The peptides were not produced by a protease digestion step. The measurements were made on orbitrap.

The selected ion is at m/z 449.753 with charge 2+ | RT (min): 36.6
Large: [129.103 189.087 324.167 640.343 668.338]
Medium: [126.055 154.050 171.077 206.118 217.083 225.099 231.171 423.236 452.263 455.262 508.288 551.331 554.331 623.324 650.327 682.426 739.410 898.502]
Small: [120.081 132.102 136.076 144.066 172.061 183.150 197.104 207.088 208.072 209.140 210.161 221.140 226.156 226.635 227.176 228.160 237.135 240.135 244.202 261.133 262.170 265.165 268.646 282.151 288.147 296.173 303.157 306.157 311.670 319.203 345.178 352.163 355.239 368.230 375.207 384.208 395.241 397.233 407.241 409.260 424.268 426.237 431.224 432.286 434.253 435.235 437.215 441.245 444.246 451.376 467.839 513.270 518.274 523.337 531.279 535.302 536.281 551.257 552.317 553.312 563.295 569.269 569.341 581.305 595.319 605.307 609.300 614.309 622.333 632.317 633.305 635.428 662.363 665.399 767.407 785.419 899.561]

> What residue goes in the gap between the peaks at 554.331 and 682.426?
They sit 128.095 apart, and that matches lysine (K) (residue mass 128.095).

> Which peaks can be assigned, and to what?
mz,ion
132.102,y1
189.087,a2
217.083,b2
231.171,y2
306.157,int(VSH-H2O)
324.167,int(VSH)
345.178,b3
368.230,y3
384.208,b7^2
397.233,y7-H2O^2
423.236,int(VSHV)
426.237,b4-H2O
441.245,precursor-NH3^2
444.246,b4
452.263,int(KVSH)
455.262,y4
513.270,b5-H2O
531.279,b5
554.331,y5
640.343,a6
650.327,b6-H2O
665.399,y6-NH3
668.338,b6
682.426,y6
739.410,a7
767.407,b7
898.502,precursor

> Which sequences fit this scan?
SEKVSHVL [high]